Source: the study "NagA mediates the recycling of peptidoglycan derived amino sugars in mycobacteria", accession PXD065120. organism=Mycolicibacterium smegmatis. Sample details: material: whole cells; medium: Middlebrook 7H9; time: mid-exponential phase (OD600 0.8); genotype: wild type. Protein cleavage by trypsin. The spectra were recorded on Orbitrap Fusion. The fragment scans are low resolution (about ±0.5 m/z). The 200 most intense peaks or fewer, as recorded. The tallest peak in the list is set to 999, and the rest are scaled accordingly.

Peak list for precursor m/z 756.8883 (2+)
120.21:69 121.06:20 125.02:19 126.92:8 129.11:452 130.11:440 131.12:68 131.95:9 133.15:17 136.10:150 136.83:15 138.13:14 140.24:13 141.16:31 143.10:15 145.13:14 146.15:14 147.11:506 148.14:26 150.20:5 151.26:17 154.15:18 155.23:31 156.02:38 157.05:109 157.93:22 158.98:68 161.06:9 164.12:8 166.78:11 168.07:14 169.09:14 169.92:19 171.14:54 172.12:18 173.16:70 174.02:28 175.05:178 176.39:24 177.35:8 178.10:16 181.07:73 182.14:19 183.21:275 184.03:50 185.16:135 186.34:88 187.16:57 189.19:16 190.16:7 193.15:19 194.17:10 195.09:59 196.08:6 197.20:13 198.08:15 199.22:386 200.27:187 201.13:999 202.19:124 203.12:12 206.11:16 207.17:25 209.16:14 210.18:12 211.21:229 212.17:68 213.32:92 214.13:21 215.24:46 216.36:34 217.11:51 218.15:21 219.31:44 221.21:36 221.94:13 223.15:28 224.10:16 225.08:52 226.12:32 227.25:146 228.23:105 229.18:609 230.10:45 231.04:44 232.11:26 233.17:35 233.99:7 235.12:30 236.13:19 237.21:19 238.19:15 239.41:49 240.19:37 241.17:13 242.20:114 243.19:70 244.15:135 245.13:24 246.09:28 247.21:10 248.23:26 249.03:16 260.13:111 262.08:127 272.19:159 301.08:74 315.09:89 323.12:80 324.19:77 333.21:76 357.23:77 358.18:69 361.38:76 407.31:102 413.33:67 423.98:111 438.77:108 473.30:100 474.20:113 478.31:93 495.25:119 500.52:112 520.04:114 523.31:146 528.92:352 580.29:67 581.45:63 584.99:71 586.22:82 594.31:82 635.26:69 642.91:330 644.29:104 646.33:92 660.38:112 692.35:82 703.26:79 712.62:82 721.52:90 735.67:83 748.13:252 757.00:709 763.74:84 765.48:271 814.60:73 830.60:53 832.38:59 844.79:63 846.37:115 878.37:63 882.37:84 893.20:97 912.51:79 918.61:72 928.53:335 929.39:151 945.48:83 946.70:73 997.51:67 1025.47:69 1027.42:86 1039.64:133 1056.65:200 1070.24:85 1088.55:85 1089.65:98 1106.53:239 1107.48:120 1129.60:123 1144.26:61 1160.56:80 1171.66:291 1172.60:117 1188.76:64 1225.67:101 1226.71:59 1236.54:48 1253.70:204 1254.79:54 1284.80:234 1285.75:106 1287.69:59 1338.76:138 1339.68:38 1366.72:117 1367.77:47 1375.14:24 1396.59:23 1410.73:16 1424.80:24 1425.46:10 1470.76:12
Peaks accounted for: 120.21 -> imm F; 129.11 -> y1-H2O; 136.10 -> imm Y; 147.11 -> y1; 201.13 -> a2; 211.21 -> b2-H2O; 229.18 -> b2; 242.20 -> y2-H2O; 260.13 -> y2; 407.31 -> y3; 528.92 -> y8++; 642.91 -> y10++; 748.13 -> precursor-H2O++; 765.48 -> y6; 928.53 -> y7; 929.39 -> y7 isotope; 1056.65 -> y8; 1088.55 -> b9-H2O; 1106.53 -> b9; 1107.48 -> b9 isotope; 1171.66 -> y9; 1172.60 -> y9 isotope; 1225.67 -> a10; 1236.54 -> b10-NH3; 1253.70 -> b10; 1254.79 -> b10 isotope; 1284.80 -> y10; 1285.75 -> y10 isotope; 1338.76 -> a11; 1366.72 -> b11; 1367.77 -> b11 isotope
Sequence: EVLDQYSRDFIK
Reliability: very high
PTMs: none
Elemental formula: C68H105N17O22
Calculated monoisotopic mass: 1511.7620 Da
Precursor error: +0.0 ppm
Matched intensity: 40%
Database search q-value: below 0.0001
Taxon: Mycolicibacterium smegmatis
Measured neutral mass: 1511.762 Da
Stretches of unproven order: E1-V2, S7-D9